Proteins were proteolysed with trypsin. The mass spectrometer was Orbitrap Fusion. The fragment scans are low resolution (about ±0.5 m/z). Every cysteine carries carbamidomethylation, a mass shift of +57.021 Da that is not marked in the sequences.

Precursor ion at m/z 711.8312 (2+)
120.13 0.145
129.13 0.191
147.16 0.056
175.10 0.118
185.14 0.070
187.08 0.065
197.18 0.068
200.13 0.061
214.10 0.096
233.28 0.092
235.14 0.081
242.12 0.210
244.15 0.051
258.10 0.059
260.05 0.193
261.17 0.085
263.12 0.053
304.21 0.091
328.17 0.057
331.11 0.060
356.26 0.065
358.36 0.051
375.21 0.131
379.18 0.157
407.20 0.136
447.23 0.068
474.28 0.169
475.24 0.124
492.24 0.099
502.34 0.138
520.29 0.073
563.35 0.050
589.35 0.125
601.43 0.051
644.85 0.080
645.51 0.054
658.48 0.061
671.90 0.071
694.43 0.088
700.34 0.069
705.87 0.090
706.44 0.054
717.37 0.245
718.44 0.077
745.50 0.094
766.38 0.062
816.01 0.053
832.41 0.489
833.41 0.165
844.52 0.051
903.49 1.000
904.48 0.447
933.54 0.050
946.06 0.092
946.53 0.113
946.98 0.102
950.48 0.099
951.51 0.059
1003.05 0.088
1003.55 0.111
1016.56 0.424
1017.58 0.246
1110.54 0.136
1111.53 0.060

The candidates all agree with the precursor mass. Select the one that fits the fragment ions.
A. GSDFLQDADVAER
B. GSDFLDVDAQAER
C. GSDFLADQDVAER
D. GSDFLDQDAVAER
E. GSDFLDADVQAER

Final answer: C, GSDFLADQDVAER.

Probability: 99%
Labelled peaks: 120.13 = immonium F; 175.10 = y1; 242.12 = b3-H2O; 260.05 = b3; 304.21 = y2; 375.21 = y3; 379.18 = a4; 407.20 = b4; 474.28 = y4; 492.24 = a5; 502.34 = b5-H2O; 520.29 = b5; 563.35 = a6; 589.35 = y5; 700.34 = y6-NH3; 706.44 = b7; 717.37 = y6; 718.44 = y6 isotope; 832.41 = y7; 833.41 = y7 isotope; 903.49 = y8; 904.48 = y8 isotope; 1016.56 = y9; 1017.58 = y9 isotope